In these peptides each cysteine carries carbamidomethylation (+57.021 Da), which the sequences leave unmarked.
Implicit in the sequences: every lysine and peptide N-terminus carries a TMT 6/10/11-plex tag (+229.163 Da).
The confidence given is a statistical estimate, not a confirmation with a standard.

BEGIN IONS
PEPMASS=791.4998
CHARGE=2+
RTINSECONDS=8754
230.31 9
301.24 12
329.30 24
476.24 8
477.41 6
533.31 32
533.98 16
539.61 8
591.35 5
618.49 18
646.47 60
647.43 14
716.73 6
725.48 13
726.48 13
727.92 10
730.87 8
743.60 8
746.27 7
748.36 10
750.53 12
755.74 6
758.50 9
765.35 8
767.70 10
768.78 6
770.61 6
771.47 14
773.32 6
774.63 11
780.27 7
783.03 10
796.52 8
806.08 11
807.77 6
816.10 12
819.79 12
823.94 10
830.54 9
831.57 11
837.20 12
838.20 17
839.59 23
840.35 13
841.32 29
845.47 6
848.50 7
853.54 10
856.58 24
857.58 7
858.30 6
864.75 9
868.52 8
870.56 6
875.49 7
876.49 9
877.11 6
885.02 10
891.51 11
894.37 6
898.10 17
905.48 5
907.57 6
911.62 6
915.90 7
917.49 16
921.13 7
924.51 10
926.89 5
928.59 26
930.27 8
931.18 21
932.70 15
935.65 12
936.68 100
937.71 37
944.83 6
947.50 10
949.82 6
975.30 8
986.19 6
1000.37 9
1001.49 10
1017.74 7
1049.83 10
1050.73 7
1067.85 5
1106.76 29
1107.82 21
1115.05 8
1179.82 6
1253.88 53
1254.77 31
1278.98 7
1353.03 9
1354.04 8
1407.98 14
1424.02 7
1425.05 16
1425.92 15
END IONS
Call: VFGLPLPLLVER
ID confidence: 99%
Mods: only the fixed ones | Formula: C74[13C]4H129N16[15N]O17 | Monoisotopic mass: 1580.9857 Da | Error: -0.4 ppm | Matched intensity: 45% | Bond coverage: 9 of 11 | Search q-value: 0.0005 | Source protein: Rho GTPase-activating protein SYDE1 (SYDE1, Q6ZW31) | Residues: 395-406 | Measured neutral mass: 1580.985 Da | Order not shown by the fragments: P7-L9
Peak assignments:
y6	726.48
y7	839.59
y8	936.68
y9	1049.83
y10	1106.76
y11	1253.88
b1	329.30
b2	476.24
b3	533.31
b4	646.47
b5	743.60
b6	856.58
b9	1179.82
b10	1278.98
b11	1407.98
b5-H2O	725.48
b7-H2O	935.65
a1	301.24
a4	618.49
b4 iso1	647.43
b6 iso1	857.58
y8 iso1	937.71
y9 iso1	1050.73
y10 iso1	1107.82
y11 iso1	1254.77

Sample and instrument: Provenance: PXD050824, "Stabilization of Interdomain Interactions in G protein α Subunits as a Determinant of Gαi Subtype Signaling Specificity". Taxonomy: Homo sapiens. Protease for the digest: trypsin. The mass spectrometer used was Orbitrap Fusion, with CID as the fragmentation method. Fragment tolerance: 0.5 m/z.